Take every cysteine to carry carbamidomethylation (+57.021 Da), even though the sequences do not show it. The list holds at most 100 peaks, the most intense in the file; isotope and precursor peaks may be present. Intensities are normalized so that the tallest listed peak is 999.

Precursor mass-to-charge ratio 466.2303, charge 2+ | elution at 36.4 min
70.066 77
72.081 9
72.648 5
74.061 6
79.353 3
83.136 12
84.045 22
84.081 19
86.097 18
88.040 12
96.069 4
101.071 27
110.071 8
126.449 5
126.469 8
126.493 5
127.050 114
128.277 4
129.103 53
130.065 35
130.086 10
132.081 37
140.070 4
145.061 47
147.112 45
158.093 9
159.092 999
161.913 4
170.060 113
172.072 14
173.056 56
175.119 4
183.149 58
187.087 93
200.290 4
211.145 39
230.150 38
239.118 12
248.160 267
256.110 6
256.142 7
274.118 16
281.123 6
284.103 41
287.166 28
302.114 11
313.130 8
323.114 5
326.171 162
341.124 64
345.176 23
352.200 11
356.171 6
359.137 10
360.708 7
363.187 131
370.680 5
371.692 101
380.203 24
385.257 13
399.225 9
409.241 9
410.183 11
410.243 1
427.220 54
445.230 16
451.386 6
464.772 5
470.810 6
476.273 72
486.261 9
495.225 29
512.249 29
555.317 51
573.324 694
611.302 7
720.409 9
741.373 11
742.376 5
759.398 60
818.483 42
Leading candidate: GDWPLDTK
Assignment confidence: firm, 99%
Other candidates: nothing close
Modified residues: none; Molecular formula: C42H62N10O14; Monoisotopic mass: 930.4447 Da; Explained intensity: 80%; Bonds covered: 6 of 7; Protein match: alcohol dehydrogenase (SMACR_02442, A0A8S8ZTK0); Residues: 56-63; Organism: Sordaria macrospora; Order taken from the database: G1-D2
Annotation:
ion	m/z
immonium P	70.066
immonium T	74.061
immonium K-NH3	84.081
immonium L/I	86.097
immonium D	88.040
y1-H2O+	129.103
y1-NH3+	130.086
a2+	145.061
y1+	147.112
immonium W	159.092
b2+	173.056
int(PL-CO)	183.149
int(PL)	211.145
y2-H2O+	230.150
y2+	248.160
int(DW-CO)	274.118
y5++	287.166
int(DW)	302.114
int(PLD)	326.171
b3-H2O+	341.124
y3-H2O+	345.176
b3+	359.137
y3+	363.187
y6-NH3++	371.692
y6++	380.203
int(PLDT)	427.220
y4+	476.273
int(DWPL)	512.249
y5-H2O+	555.317
y5+	573.324
y6+	759.398

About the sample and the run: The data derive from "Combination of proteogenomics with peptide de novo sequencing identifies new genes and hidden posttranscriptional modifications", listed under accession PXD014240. Organism: Sordaria macrospora. Sample conditions: strain: R19027 (wild type); genotype: wild type; genome: PRJNA391581; material: mycelium; time: 7 days; medium: BMM liquid medium; method: trypsin digestion, pH 8. Enzyme: trypsin.